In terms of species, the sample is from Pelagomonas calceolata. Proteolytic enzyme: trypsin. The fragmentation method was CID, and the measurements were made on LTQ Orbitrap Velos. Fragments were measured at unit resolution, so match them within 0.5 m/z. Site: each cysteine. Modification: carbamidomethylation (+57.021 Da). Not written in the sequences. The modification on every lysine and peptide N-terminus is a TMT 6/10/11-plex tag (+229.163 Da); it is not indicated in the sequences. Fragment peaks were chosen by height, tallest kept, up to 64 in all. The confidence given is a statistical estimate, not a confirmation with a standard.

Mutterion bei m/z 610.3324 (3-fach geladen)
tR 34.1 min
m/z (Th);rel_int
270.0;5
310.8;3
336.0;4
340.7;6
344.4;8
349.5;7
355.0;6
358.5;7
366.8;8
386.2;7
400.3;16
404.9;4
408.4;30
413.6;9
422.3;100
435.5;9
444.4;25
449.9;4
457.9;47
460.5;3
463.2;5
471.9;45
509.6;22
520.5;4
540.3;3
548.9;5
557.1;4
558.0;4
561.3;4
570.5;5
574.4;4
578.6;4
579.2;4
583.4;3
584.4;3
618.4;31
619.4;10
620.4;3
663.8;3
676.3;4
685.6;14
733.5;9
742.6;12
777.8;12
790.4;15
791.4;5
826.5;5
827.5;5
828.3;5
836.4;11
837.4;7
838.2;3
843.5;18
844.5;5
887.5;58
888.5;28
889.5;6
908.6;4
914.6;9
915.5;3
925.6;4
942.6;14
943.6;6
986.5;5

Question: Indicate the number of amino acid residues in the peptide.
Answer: 15 amino acid residues.

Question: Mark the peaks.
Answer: 561.3 y5 | 618.4 y6 | 790.4 y8 | 887.5 y9 | 444.4 y9(2+) | 986.5 y10 | 386.2 b1 | 843.5 b5 | 422.3 b5(2+) | 942.6 b6 | 471.9 b6(2+) | 520.5 b7(2+) | 685.6 b11(2+) | 777.8 b13(2+) | 435.5 y9-18(2+) | 826.5 b5-17 | 925.6 b6-17 | 914.6 a6 | 619.4 y6+i | 791.4 y8+i | 844.5 b5+i | 888.5 y9+i | 943.6 b6+i

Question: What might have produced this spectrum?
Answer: RNNTQVPGDGTLATR [98%]

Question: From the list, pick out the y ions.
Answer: y5, y6, y8, y9 and y10.